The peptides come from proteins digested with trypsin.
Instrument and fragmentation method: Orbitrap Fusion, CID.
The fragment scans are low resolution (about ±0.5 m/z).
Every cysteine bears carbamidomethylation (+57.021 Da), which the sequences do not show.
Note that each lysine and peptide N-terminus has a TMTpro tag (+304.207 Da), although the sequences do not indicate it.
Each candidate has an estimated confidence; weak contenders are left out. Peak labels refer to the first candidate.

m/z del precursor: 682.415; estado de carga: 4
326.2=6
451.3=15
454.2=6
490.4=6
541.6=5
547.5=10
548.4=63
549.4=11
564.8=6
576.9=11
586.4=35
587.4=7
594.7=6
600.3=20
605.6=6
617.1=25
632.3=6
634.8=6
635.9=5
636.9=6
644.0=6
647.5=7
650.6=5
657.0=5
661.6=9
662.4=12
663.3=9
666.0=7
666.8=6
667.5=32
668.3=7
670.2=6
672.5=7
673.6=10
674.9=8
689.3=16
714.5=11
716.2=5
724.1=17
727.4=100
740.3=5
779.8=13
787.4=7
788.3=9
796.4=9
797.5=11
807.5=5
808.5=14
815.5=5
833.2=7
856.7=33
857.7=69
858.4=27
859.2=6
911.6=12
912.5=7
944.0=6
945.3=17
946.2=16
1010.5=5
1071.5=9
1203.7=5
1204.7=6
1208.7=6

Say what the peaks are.
ion	m/z
y_1	451.3
y_2	548.4
y_2 13C	549.4
b_8 2+	576.9
b_3	586.4
b_3 13C	587.4
y_5 2+	617.1
y_6 2+	667.5
y_13 3+	714.5
y_7 2+	724.1
b_14 3+	727.4
y_8 2+	788.3
b_5	796.4
b_6	911.6
b_6 13C	912.5
y_13 2+	1071.5

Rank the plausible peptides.
PALPLDQLQITHKDPK
Match confidence: very strong, 99%